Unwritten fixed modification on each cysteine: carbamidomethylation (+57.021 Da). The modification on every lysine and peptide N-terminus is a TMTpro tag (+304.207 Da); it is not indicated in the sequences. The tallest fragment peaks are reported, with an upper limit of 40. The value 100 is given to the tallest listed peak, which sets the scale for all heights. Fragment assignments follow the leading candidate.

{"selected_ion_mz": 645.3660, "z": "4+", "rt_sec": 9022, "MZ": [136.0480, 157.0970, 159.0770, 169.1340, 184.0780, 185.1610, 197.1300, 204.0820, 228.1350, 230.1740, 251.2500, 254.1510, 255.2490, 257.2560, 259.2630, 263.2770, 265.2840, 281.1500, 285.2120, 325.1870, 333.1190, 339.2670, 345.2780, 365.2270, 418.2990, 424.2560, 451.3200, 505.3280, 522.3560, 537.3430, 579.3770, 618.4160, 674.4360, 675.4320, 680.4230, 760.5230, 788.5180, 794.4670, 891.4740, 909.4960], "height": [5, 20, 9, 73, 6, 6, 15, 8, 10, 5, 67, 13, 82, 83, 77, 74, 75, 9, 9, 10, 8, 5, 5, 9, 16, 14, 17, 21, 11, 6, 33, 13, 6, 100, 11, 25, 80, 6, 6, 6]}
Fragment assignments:
- 451.32: y(1) +K
- 522.36: y(2) +A
- 579.38: y(3) +G
- 680.42: y(4) +T
- 794.47: y(5) +N
- 909.50: y(6) +D
- 418.30: b(1) +I
- 505.33: b(2) +S
- 618.42: b(3) +L
- 675.43: b(4) +G
- 788.52: b(5) +L
- 891.47: y(6)-18
- 760.52: a(5)
- 228.14: internal VGA
- 254.15: internal PVG
- 325.19: internal PVGA
- 424.26: internal PVGAV
Matches:
1) ISLGLPVGAVINCADNTGAK (almost certain)
Modified residues: only the fixed ones | Calculated mass: 2577.4446 Da | Bond coverage: 11 of 19 | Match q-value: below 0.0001

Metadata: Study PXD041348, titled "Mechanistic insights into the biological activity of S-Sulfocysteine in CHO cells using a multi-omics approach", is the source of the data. Source organism: Cricetulus griseus. Experimental condition: run type: fraction series; strain: CHO-K1 GS; material: cells; extract: tryptic peptides, high pH reversed-phase fraction; fraction: fraction 4. Protein digestion was performed with trypsin. The experiment used timsTOF Pro as its mass spectrometer.